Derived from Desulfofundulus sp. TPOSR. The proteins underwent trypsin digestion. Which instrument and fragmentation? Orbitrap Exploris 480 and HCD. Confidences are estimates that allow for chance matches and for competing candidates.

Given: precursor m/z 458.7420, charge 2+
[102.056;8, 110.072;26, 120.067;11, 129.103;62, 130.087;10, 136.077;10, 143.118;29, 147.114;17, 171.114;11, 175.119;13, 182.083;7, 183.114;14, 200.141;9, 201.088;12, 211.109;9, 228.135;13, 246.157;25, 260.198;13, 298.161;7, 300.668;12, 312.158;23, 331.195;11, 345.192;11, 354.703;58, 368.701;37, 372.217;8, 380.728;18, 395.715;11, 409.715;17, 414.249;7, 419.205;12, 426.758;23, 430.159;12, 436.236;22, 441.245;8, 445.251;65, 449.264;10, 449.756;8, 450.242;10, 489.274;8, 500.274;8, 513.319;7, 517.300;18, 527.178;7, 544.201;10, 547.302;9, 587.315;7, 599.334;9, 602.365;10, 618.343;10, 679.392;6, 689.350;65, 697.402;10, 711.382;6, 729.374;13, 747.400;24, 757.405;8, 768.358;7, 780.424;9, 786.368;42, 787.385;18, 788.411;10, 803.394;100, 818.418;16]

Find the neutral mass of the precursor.
Evaluating 2 × (m/z − 1.00728) gives 915.469 Da.

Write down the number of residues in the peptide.
A total of 8 residues.

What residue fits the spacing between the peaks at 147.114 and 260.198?
Measured gap 113.084 versus residue mass 113.084: a match to leucine or isoleucine (L/I).

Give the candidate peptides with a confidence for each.
INGDQEIK
Confidence in the match: very high
Not ruled out: none in contention

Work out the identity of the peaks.
147.114	y1
260.198	y2
517.300	y4
689.350	y6
803.394	y7
228.135	b2
129.103	y1-18
130.087	y1-17
372.217	y3-17
500.274	y4-17
786.368	y7-17
211.109	b2-17
200.141	a2
430.159	GDQE internal
102.056	imm E

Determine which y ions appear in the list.
y1, y2, y4, y6 and y7.

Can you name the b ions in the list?
b2.